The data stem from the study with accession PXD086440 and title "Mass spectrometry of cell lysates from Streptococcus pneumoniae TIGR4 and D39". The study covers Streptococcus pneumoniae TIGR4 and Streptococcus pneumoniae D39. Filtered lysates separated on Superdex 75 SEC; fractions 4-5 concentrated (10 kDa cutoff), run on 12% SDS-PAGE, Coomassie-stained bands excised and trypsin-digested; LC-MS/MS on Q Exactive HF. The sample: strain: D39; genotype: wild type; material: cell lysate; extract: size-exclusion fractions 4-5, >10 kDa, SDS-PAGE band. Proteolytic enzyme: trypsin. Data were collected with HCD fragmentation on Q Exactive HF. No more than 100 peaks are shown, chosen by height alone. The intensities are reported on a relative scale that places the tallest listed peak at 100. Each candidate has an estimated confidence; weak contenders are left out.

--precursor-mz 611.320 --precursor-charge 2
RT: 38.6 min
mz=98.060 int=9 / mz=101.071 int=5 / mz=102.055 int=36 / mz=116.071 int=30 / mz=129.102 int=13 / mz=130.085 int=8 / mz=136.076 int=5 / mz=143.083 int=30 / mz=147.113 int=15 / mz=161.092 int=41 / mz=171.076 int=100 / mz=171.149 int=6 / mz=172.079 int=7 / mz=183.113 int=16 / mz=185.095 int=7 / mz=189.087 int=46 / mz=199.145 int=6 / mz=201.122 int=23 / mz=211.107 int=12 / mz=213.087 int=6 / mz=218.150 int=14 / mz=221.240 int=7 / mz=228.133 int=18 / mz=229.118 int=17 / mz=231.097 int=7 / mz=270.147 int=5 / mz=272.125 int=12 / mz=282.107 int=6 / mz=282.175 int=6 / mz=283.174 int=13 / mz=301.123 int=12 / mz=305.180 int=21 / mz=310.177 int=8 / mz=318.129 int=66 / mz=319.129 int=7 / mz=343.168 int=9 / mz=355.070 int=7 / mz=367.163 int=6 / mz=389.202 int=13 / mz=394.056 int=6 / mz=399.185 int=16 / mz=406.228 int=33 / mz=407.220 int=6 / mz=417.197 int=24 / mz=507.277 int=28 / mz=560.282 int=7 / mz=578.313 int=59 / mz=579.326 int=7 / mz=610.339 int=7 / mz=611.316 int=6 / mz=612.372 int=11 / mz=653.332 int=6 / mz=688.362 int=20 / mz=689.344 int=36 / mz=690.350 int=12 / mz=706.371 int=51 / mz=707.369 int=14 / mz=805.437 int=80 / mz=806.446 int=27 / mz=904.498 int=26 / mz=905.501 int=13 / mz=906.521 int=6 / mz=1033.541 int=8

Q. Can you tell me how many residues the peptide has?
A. Residue count: 12.

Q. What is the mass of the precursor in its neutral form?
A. 1220.625 Da, found by subtracting 1.00728 from the m/z and multiplying the difference by 2.

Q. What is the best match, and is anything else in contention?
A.
1) STEVVQATTSAK | 99%

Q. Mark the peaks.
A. 147.113 -> y1, 218.150 -> y2, 305.180 -> y3, 406.228 -> y4, 507.277 -> y5, 578.313 -> y6, 706.371 -> y7, 805.437 -> y8, 904.498 -> y9, 1033.541 -> y10, 189.087 -> b2, 318.129 -> b3, 417.197 -> b4, 129.102 -> y1-H2O, 130.085 -> y1-NH3, 201.122 -> y2-NH3, 389.202 -> y4-NH3, 688.362 -> y7-H2O, 689.344 -> y7-NH3, 171.076 -> b2-H2O, 399.185 -> b4-H2O, 161.092 -> a2, 611.316 -> precursor²⁺, 171.149 -> internal VV-CO, 199.145 -> internal VV, 211.107 -> internal EV-H2O, 213.087 -> internal TE-H2O, 228.133 -> internal VQ, 229.118 -> internal EV, 231.097 -> internal TE, 101.071 -> Q immonium, 102.055 -> E immonium, 172.079 -> b2-H2O+i, 690.350 -> y7-NH3+i, 707.369 -> y7+i, 806.446 -> y8+i, 905.501 -> y9+i

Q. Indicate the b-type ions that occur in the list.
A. b2, b3 and b4.